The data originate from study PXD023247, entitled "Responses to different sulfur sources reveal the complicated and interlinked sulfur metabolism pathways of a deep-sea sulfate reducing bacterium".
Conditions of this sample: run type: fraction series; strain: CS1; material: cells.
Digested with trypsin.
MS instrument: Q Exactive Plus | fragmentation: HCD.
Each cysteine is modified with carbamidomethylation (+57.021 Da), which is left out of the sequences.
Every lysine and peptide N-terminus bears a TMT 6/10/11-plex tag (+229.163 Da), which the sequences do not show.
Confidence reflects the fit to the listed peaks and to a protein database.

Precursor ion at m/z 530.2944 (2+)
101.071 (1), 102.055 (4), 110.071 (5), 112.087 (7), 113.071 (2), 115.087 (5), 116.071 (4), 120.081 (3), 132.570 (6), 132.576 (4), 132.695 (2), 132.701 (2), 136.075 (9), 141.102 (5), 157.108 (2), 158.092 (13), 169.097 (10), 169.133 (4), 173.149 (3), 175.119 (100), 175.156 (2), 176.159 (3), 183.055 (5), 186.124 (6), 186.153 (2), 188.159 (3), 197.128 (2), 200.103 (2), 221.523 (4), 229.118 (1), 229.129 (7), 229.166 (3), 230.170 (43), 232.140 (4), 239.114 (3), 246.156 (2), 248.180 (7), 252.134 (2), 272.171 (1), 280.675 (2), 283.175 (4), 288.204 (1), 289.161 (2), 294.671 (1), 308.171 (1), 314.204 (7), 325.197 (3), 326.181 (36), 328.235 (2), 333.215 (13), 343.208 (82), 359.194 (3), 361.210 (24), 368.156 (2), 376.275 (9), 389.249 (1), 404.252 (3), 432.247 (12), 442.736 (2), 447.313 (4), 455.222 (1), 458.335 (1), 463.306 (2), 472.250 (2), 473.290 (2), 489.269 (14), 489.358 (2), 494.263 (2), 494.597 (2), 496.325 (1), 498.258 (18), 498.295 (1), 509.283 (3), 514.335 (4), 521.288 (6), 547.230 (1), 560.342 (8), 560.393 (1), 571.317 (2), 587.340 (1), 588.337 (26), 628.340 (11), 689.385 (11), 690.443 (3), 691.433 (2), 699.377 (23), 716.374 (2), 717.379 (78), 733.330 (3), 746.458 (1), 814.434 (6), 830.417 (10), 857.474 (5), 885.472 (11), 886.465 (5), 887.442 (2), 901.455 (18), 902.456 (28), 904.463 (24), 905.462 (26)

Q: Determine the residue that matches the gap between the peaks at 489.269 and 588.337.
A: Difference 99.068, in line with valine (V) (residue mass 99.068).

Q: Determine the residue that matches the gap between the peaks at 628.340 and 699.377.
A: The match is alanine (A): gap 71.037, residue mass 71.037.

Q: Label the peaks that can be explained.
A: 175.119 y1 +R | 246.156 y2 +A | 343.208 y3 +P | 472.250 y4 +E | 571.317 y5 +V | 628.340 y6 +G | 699.377 y7 +A | 361.210 b1 +M | 432.247 b2 +A | 489.269 b3 +G | 588.337 b4 +V | 717.379 b5 +E | 814.434 b6 +P | 885.472 b7 +A | 157.108 y1-H2O | 158.092 y1-NH3 | 229.129 y2-NH3 | 325.197 y3-H2O | 326.181 y3-NH3 | 455.222 y4-NH3 | 333.215 a1 | 404.252 a2 | 560.342 a4 | 689.385 a5 | 857.474 a7 | 521.288 parent-H2O++ | 141.102 int. PA-CO | 169.097 int. PA | 229.118 int. VE | 102.055 immonium E | 112.087 immonium R-NH3 | 230.170 cleaved tag

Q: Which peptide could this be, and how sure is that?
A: MAGVEPAR - 99%